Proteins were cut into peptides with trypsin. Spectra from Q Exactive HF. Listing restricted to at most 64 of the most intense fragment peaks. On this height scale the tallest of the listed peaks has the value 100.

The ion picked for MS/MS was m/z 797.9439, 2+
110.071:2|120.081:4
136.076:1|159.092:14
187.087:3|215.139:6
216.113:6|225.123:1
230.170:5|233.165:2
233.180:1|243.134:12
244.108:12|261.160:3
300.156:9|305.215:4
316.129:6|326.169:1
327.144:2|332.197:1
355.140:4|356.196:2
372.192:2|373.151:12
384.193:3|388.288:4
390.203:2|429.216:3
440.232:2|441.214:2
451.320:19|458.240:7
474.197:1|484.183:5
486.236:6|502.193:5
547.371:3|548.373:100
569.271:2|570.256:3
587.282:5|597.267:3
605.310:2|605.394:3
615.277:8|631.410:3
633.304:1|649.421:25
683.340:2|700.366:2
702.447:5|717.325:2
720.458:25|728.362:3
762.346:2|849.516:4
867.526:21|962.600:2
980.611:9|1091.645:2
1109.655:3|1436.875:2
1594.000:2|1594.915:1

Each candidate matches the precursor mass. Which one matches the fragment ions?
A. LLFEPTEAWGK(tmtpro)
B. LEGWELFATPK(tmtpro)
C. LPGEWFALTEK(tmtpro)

Candidate B.

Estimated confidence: very high
Peaks accounted for:
120.081 → Imm-F
159.092 → Imm-W
215.139 → a2
216.113 → int. GW-CO
225.123 → b2-H2O
233.165 → int. LF-CO
243.134 → b2
244.108 → int. GW
261.160 → int. LF
300.156 → b3
305.215 → intact tag
316.129 → int. WE
332.197 → int. LFA
355.140 → int. EGW-H2O
372.192 → int. ELF-H2O
373.151 → int. EGW
390.203 → int. ELF
429.216 → int. WEL
451.320 → y1
458.240 → a4
486.236 → b4
502.193 → int. EGWE
548.373 → y2
587.282 → a5
597.267 → b5-H2O
615.277 → b5
631.410 → y3-H2O
649.421 → y3
700.366 → a6
702.447 → y4-H2O
720.458 → y4
728.362 → b6
849.516 → y5-H2O
867.526 → y5
962.600 → y6-H2O
980.611 → y6
1091.645 → y7-H2O
1109.655 → y7